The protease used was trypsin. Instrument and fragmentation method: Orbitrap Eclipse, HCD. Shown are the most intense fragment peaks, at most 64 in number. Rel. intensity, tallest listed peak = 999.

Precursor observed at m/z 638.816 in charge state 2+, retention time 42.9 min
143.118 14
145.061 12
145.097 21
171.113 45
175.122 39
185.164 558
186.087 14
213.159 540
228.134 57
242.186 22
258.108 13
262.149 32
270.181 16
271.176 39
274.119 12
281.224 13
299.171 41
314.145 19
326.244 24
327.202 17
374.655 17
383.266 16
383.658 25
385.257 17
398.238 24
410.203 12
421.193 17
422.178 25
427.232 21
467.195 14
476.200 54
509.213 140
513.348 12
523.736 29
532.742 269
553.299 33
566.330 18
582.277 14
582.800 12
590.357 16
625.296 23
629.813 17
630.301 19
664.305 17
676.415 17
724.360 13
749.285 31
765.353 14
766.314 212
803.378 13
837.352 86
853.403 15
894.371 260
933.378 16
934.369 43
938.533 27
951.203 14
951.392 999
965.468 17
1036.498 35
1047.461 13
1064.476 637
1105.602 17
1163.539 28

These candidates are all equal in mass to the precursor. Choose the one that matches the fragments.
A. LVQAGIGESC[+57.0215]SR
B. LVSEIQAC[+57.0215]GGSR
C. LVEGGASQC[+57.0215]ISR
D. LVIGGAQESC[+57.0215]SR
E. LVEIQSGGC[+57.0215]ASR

Choice D, LVIGGAQESC[+57.0215]SR. Tally of matched b and y ions: 9 for A, 7 for B, 7 for C, 16 for D and 7 for E.

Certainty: 0.99
Matched peaks: 262.149 is y2, 422.178 is y3, 509.213 is y4, 766.314 is y6, 383.658 is y6++, 837.352 is y7, 894.371 is y8, 951.392 is y9, 476.200 is y9++, 1064.476 is y10, 532.742 is y10++, 1163.539 is y11, 582.277 is y11++, 213.159 is b2, 326.244 is b3, 383.266 is b4, 749.285 is y6-NH3, 374.655 is y6-H2O++, 933.378 is y9-H2O, 934.369 is y9-NH3, 467.195 is y9-H2O++, 523.736 is y10-H2O++, 185.164 is a2, 629.813 is prec-H2O++, 630.301 is prec-NH3++, 143.118 is int(IG-CO), 171.113 is int(IG), 186.087 is int(GGA), 228.134 is int(IGG), 258.108 is int(QE), 270.181 is int(VIG), 299.171 is int(IGGA), 314.145 is int(GGAQ), 327.202 is int(VIGG)